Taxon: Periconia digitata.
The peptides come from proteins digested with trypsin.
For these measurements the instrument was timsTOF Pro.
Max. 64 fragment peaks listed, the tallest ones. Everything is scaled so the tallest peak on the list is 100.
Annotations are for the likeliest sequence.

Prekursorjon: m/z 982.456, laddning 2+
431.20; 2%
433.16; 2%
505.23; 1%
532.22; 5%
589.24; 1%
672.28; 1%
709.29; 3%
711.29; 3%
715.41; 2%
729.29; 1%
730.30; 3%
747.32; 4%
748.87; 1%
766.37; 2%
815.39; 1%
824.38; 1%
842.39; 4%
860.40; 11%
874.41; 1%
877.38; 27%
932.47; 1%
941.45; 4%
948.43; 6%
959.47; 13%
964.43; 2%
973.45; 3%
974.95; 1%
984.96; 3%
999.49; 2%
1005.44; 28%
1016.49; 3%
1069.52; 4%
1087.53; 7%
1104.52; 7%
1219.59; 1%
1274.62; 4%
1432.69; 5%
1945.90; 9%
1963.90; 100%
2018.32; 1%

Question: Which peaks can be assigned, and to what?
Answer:
y6	709.29
y8 +PA	877.38
y9 +A	948.43
y10 +G	1005.44
y11 +V	1104.52
y13 +GL	1274.62
y15 +GT	1432.69
y16²⁺ +V	766.37
y18²⁺ +TD	874.41
b4	433.16
b5 +V	532.22
b6 +G	589.24
b8 +TG	747.32
b9 +L	860.40
b10 +V	959.47
b11 +G	1016.49
b12 +A	1087.53
y17-NH3²⁺	815.39
b7-H2O	672.28
b9-H2O	842.39
b10-H2O	941.45
b12-H2O	1069.52
parent-H2O²⁺	973.45
parent	1963.90

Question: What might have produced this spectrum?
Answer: TDTDVGTGLVGAPAC(+57.02)GDVMK
Chance of being right: 99%

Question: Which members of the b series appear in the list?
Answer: b4, b5, b6, b8, b9, b10, b11 and b12.

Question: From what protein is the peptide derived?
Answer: Iron-sulfur cluster assembly protein (PDIGIT_LOCUS8290, A0A9W4XRU2), residues 67 to 86.

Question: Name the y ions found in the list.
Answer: y6, y8, y9, y10, y11, y13, y15, y16 and y18.

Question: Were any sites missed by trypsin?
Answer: None were missed.